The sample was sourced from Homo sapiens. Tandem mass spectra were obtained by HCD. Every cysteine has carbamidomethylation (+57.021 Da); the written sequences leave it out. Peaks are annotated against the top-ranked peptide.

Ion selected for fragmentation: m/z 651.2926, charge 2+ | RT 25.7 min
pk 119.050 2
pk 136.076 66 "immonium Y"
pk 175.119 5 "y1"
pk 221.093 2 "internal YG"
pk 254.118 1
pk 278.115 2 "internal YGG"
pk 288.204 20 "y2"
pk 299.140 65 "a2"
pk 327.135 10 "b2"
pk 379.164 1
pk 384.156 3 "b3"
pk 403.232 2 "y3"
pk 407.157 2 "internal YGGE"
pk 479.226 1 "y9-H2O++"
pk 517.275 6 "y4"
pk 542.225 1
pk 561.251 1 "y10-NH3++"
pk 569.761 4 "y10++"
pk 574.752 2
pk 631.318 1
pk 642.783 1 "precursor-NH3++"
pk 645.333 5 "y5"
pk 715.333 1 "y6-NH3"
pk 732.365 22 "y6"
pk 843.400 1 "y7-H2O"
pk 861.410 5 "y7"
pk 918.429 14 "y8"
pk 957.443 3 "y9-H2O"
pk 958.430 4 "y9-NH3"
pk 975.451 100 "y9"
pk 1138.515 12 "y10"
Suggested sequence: YYGGESQNDLR
Posterior probability: 0.99
Also possible: n/a
PTMs: none | Molecular formula: C55H80N16O21 | Precursor error: +1.7 ppm | Share of listed intensity explained: 98% | Backbone bonds with an ion: 10 of 10 | Source protein: Transmembrane protease serine 11A (TMPRSS11A, Q6ZMR5) | Position in protein: 315-325 | Taxon: Homo sapiens | Observed mass: 1300.571 Da